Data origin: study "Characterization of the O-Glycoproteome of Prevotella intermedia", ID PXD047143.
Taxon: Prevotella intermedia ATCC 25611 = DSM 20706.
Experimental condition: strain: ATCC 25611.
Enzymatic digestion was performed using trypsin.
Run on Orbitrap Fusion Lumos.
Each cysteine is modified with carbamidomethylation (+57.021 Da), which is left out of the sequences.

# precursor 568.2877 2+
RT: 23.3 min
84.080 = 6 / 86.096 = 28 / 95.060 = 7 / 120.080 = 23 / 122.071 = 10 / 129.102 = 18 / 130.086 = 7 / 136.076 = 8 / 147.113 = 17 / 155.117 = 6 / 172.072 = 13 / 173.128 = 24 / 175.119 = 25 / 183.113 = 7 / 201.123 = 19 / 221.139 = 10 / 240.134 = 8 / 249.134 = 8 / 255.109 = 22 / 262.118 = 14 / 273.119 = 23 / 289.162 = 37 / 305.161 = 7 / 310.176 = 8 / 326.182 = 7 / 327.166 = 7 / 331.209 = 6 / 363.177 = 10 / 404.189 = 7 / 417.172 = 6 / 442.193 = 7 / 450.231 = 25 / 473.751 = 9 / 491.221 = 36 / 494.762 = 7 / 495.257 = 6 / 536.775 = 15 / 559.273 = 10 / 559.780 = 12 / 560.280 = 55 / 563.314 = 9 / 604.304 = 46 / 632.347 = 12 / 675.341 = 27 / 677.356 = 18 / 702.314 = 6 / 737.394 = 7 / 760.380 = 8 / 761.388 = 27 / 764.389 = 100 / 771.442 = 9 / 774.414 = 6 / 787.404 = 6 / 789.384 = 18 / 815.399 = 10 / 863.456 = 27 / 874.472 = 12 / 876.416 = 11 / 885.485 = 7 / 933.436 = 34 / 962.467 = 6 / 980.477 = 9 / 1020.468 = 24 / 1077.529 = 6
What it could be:
  GNTVSNLSSTR, probability 0.99
Molecular formula: C44H78N16O19; Calculated mass: 1134.5629 Da; Explained intensity: 31%; Bonds covered: 7 of 10; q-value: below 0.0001; Precursor neutral mass: 1134.561 Da; Stretches of unproven order: G1-N2, S8-T10
Interpreted peaks:
84.080 = 6 [none] / 86.096 = 28 [immonium L/I] / 95.060 = 7 [none] / 120.080 = 23 [none] / 122.071 = 10 [none] / 129.102 = 18 [none] / 130.086 = 7 [none] / 136.076 = 8 [none] / 147.113 = 17 [none] / 155.117 = 6 [none] / 172.072 = 13 [b2+] / 173.128 = 24 [none] / 175.119 = 25 [y1+] / 183.113 = 7 [none] / 201.123 = 19 [none] / 221.139 = 10 [none] / 240.134 = 8 [none] / 249.134 = 8 [none] / 255.109 = 22 [b3-H2O+] / 262.118 = 14 [none] / 273.119 = 23 [b3+] / 289.162 = 37 [none] / 305.161 = 7 [none] / 310.176 = 8 [none] / 326.182 = 7 [none] / 327.166 = 7 [none] / 331.209 = 6 [none] / 363.177 = 10 [none] / 404.189 = 7 [none] / 417.172 = 6 [none] / 442.193 = 7 [b5-NH3+] / 450.231 = 25 [y4+] / 473.751 = 9 [y9-H2O++] / 491.221 = 36 [none] / 494.762 = 7 [none] / 495.257 = 6 [none] / 536.775 = 15 [none] / 559.273 = 10 [none] / 559.780 = 12 [precursor-NH3++] / 560.280 = 55 [none] / 563.314 = 9 [y5+] / 604.304 = 46 [none] / 632.347 = 12 [none] / 675.341 = 27 [none] / 677.356 = 18 [y6+] / 702.314 = 6 [none] / 737.394 = 7 [none] / 760.380 = 8 [none] / 761.388 = 27 [none] / 764.389 = 100 [y7+] / 771.442 = 9 [none] / 774.414 = 6 [none] / 787.404 = 6 [none] / 789.384 = 18 [none] / 815.399 = 10 [none] / 863.456 = 27 [y8+] / 874.472 = 12 [none] / 876.416 = 11 [none] / 885.485 = 7 [none] / 933.436 = 34 [none] / 962.467 = 6 [none] / 980.477 = 9 [none] / 1020.468 = 24 [none] / 1077.529 = 6 [none]
Probable second peptide in the scan: RNESQSIFR (2+, m/z 568.79): b6+ = 702.31, y6+ = 737.39, b7+ = 815.40, b8+ = 962.47, y8+ = 980.48